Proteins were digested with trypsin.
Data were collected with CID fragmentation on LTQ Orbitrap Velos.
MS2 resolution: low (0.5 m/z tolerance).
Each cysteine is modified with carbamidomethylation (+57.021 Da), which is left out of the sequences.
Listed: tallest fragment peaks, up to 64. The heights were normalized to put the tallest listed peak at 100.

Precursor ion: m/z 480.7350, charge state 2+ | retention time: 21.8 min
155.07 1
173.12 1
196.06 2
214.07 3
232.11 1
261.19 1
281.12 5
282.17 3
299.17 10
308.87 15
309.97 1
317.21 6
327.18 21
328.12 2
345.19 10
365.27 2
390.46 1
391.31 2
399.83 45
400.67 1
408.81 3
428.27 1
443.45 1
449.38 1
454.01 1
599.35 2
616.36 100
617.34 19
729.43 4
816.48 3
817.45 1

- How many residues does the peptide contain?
  9 residues long.

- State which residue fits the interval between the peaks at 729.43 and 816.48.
  The gap equals 87.05 and corresponds to serine (S), which has a residue mass of 87.03.

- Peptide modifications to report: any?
  The answer is no.

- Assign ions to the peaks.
  261.19: y2, 616.36: y5, 308.87: y5(2+), 729.43: y6, 816.48: y7, 408.81: y7(2+), 345.19: b4, 599.35: y5-17, 399.83: y7-18(2+), 214.07: b3-18, 327.18: b4-18, 317.21: a4, 617.34: y5 13C, 817.45: y7 13C

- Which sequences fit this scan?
  - GSSIPEENK [0.99]

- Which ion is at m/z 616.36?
  m/z 616.36 represents y5, namely the last 5 residues (PEENK), charge 1+.

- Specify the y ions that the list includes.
  y2, y5, y6 and y7.

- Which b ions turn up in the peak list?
  b4.